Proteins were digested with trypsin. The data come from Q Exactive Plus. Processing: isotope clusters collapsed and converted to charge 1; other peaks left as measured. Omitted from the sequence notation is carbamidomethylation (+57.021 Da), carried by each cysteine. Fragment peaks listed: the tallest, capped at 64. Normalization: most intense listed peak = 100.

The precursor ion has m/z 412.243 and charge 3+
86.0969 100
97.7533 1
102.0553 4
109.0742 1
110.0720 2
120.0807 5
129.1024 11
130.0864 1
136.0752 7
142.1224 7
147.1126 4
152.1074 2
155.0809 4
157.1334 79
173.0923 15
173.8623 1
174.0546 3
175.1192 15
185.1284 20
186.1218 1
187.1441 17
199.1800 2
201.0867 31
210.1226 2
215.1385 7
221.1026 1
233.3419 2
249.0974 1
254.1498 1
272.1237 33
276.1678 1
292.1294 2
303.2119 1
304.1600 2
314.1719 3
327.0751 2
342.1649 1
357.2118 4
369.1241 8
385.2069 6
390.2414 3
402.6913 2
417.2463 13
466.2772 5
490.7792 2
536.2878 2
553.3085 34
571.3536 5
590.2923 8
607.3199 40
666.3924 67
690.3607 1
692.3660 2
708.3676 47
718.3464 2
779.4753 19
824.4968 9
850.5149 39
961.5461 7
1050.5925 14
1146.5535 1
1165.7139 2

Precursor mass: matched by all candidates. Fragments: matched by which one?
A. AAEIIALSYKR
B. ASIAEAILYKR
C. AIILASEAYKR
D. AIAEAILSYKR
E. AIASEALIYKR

D, sequence AIAEAILSYKR. Matched b and y ion counts: 8 for A, 3 for B, 5 for C, 11 for D and 5 for E.

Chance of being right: 99%
Peak annotations: L/I immonium (86.0969); a2+ (157.1334); y5+ (666.3924); y7+ (850.5149); y4+ (553.3085); int AEA (272.1237); int AE (201.0867); b2+ (185.1284); y6+ (779.4753); int AE-CO (173.0923); y1+ (175.1192); y9+ (1050.5925); y7-NH3++ (417.2463); y8-H2O+ (961.5461); Y immonium (136.0752); b4+ (385.2069); y3+ (466.2772); E immonium (102.0553); a4+ (357.2118); y6++ (390.2414); int IAE (314.1719); y2+ (303.2119)